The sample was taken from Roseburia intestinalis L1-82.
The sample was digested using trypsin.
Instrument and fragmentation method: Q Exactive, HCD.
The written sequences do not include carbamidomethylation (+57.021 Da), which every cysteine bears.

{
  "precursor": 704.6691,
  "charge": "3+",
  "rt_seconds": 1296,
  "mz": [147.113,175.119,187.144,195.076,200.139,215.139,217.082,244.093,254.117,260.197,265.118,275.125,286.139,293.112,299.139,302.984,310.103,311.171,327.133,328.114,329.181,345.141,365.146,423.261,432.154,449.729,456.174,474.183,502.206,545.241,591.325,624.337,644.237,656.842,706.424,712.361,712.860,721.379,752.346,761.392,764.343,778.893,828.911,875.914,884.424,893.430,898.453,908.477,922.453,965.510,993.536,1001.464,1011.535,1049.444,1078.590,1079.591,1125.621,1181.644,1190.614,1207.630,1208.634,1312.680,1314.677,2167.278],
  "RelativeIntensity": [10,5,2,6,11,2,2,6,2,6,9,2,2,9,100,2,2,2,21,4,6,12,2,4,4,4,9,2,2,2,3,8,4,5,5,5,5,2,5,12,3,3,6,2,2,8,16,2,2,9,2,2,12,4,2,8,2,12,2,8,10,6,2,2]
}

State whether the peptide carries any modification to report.
No reportable modification.

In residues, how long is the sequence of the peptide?
17 residues in total.

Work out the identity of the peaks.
{"147.113": "y1", "217.082": "int(TD)", "244.093": "int(DQ)", "260.197": "y2", "265.118": "int(YE-CO)", "275.125": "int(HH)", "293.112": "int(YE)", "299.139": "a2", "327.133": "b2", "345.141": "int(TDQ)", "365.146": "int(SNY)", "423.261": "y3", "432.154": "int(DQMG)", "449.729": "y7 2+", "456.174": "b3", "474.183": "int(ETDQ)", "502.206": "int(HSNY)", "591.325": "y10 2+", "624.337": "y5", "656.842": "y11 2+", "712.361": "y12-NH3 2+", "712.860": "y12-NH3 2+ iso1", "761.392": "y6", "828.911": "y14 2+", "884.424": "y15-H2O 2+", "893.430": "y15 2+", "898.453": "y7", "1011.535": "y8", "1181.644": "y10", "1312.680": "y11"}

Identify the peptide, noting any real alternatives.
YYETDQMGIIHHSNYIK (0.99)